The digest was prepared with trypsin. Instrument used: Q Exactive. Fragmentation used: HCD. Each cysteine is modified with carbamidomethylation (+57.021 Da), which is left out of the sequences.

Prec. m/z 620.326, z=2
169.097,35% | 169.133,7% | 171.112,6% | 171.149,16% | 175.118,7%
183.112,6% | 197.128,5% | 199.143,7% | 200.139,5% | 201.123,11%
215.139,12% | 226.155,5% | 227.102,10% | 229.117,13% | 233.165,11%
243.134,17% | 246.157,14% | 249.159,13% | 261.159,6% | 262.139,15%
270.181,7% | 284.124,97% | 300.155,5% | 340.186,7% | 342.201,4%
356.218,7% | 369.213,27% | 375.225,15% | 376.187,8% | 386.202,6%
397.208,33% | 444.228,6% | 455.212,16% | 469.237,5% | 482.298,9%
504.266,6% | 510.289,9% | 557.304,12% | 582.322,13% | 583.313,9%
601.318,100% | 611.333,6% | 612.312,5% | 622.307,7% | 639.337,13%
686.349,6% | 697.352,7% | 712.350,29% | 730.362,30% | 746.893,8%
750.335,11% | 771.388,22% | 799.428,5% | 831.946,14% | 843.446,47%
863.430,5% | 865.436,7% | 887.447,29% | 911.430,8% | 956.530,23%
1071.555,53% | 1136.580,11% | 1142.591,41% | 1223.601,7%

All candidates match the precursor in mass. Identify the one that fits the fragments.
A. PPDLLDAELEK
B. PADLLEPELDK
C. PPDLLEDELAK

B, namely PADLLEPELDK.

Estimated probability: 0.99
Peak annotations: 169.097 = b_2, 201.123 = internal DL-CO, 215.139 = internal LE-CO, 227.102 = internal EP, 229.117 = internal DL, 243.134 = internal LE, 262.139 = y_2, 284.124 = b_3, 300.155 = internal ADL, 340.186 = internal LEP, 342.201 = internal DLL, 356.218 = internal LLE, 369.213 = a_4, 375.225 = y_3, 397.208 = b_4, 455.212 = internal PELD, 482.298 = a_5, 504.266 = y_4, 510.289 = b_5, 583.313 = y_5-H2O, 601.318 = y_5, 639.337 = b_6, 712.350 = y_6-H2O, 730.362 = y_6, 843.446 = y_7, 865.436 = b_8, 956.530 = y_8, 1071.555 = y_9, 1142.591 = y_10